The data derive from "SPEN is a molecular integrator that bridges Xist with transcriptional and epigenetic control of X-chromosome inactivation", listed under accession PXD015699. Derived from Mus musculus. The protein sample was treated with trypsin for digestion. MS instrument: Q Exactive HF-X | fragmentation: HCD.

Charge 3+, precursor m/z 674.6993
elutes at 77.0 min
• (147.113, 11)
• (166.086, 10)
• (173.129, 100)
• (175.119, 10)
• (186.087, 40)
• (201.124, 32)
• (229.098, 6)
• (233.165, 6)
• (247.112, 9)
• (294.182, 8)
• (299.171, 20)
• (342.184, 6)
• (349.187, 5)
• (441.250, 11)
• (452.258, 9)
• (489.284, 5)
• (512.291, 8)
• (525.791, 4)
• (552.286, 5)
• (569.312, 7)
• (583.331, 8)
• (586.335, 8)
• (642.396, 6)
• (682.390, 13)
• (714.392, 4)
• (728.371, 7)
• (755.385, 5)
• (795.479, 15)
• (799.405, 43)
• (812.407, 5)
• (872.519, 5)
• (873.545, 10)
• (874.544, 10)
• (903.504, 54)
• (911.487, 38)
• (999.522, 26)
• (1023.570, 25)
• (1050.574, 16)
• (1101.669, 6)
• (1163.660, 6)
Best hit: TVAQRLNTDPMLLQFFK (prob. 0.99)
Elemental formula: C92H148N24O25S
Calculated monoisotopic mass: 2021.0768 Da
Protein's organism: Mus musculus
Observed mass: 2021.076 Da
Order not shown by the fragments: T1-V2, A3-D9, P10-M11
Matched peaks: 147.11 -> y_1 | 294.18 -> y_2 | 441.25 -> y_3 | 569.31 -> y_4 | 682.39 -> y_5 | 795.48 -> y_6 | 1023.57 -> y_8 | 512.29 -> y_8(2+) | 911.49 -> y_15(2+) | 201.12 -> b_2 | 999.52 -> b_9 | 552.29 -> y_4-17 | 173.13 -> a_2 | 342.18 -> int PML | 583.33 -> int PMLLQ
Likely also present: GQIFPTVNGLFR (2+), giving 175.12 -> y_1 | 186.09 -> b_2 | 299.17 -> b_3 | 903.50 -> y_8 | 1050.57 -> y_9 | 1163.66 -> y_10